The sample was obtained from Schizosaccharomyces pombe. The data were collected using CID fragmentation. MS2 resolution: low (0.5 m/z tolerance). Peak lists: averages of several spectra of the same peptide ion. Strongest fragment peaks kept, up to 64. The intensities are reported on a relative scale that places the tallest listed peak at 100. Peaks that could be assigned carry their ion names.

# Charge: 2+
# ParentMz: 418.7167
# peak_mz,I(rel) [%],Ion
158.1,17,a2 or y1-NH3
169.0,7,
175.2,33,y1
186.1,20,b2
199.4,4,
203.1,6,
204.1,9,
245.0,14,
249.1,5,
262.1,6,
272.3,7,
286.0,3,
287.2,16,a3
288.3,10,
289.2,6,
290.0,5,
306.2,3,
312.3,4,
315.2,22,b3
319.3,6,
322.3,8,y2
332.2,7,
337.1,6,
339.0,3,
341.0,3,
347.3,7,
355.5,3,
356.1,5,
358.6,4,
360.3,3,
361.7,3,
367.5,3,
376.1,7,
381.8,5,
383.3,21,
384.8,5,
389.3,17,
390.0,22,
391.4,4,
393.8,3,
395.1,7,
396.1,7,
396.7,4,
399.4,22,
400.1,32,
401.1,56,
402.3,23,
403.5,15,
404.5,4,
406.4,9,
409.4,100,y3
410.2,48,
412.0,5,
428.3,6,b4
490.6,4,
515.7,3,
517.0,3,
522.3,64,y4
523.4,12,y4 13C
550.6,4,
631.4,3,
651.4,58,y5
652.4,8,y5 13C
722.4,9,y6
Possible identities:
1. NAELSFR	0.99
Molecular formula: C36H57N11O12 | Backbone bonds with an ion: 6 of 6 | Source protein: Leucine aminopeptidase 2 (lap2, O94544) | Taxon: Schizosaccharomyces pombe | Order not fixed by the main ion series: none